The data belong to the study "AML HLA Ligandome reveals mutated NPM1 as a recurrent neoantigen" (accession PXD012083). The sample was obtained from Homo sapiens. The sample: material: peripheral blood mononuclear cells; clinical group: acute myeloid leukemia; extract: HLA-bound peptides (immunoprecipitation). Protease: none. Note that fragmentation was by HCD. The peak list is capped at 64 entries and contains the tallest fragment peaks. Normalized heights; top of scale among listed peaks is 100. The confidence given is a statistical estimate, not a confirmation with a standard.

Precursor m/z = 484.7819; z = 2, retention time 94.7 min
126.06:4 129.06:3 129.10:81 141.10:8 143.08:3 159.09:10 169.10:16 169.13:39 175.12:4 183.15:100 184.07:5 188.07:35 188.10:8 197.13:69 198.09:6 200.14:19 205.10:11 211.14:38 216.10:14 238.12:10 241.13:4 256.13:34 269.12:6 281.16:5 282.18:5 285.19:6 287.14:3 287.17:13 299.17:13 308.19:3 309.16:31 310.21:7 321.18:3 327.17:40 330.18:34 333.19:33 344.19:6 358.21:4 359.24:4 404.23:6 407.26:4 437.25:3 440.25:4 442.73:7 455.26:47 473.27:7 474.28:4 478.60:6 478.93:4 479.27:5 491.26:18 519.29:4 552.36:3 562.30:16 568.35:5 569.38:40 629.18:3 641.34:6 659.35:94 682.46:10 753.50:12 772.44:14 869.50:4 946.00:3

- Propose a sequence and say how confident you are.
  1. VPLPASAKW: very strong, 99%

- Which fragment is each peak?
  205.10 y1, 333.19 y2, 404.23 y3, 491.26 y4, 562.30 y5, 659.35 y6, 330.18 y6^2, 772.44 y7, 197.13 b2, 310.21 b3, 641.34 y6-H2O, 321.18 y6-H2O^2, 169.13 a2, 238.12 int. PAS-H2O, 256.13 int. PAS, 282.18 int. LPA, 287.17 int. SAK, 327.17 int. PASA, 358.21 int. ASAK, 455.26 int. PASAK, 159.09 immonium W
Probably mixed in: NTALPLALR (2+), giving 175.12 y1, 216.10 b2, 287.14 b3, 359.24 y3, 569.38 y5, 682.46 y6, 753.50 y7